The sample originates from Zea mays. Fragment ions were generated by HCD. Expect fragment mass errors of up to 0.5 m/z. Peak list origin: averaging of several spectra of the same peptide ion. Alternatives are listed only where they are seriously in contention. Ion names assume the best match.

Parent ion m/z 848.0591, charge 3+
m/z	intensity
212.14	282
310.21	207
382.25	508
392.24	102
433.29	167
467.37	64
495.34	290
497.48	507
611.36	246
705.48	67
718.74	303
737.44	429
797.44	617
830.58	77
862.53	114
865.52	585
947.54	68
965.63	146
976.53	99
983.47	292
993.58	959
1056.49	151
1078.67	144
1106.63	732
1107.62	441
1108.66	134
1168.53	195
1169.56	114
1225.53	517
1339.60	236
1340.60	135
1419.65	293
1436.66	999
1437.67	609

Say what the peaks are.
310.21 -> y2 +YK; 611.36 -> y5 +DDA; 797.44 -> y7 +GE; 1168.53 -> y11; 1225.53 -> y12 +G; 1339.60 -> y13 +N; 1436.66 -> y14 +P; 718.74 -> y14++; 382.25 -> b3 +MLH; 495.34 -> b4 +L; 737.44 -> b6 +NQ; 865.52 -> b7 +Q; 433.29 -> b7++; 993.58 -> b8 +Q; 497.48 -> b8++; 1106.63 -> b9 +L; 1419.65 -> y14-NH3; 830.58 -> y16-H2O++; 976.53 -> b8-NH3; 467.37 -> a4; 1078.67 -> a9; 1107.62 -> b9 13C; 1169.56 -> y11 13C; 1340.60 -> y13 13C; 1437.67 -> y14 13C

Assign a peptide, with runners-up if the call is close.
MLHLNQQQLPNGGEGQGEDDAYK - 0.99

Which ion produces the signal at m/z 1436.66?
The ion y14 gives the peak at m/z 1436.66; it corresponds to the last 14 residues (PNGGEGQGEDDAYK), charge 1+.

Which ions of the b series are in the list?
b3, b4, b6, b7, b8 and b9.